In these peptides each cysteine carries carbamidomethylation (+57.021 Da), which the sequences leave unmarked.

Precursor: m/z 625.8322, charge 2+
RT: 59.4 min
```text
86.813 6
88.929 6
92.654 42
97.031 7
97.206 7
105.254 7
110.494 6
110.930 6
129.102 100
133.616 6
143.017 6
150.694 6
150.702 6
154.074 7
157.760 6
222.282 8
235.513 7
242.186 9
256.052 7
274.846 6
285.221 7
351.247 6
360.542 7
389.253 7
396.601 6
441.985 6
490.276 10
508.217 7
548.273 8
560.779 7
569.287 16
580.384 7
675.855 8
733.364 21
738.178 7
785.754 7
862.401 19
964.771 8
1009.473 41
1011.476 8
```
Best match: LKFENELAMR
Posterior probability: 99%
Formula: C55H91N15O16S; Theoretical neutral mass: 1249.6489 Da; Precursor error: +0.8 ppm; Matched intensity: 27%; Bonds covered: 5 of 9; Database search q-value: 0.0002; Source protein: Keratin, type I cytoskeletal 13-like (LOC115575999, A0A671WEC4); Residues: 186-195; Species: Sparus aurata; Precursor neutral mass: 1249.650 Da; Order not shown by the fragments: N5-E6, L7-R10
Marked peaks: 490.276 -> y4, 733.364 -> y6, 862.401 -> y7, 1009.473 -> y8, 569.287 -> y9++, 242.186 -> b2, 389.253 -> b3, 560.779 -> y9-NH3++

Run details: Sample species: Sparus aurata. Sample conditions: material: skin mucus; treatment: hypoxia. Digestion: trypsin. The instrument used was Q Exactive.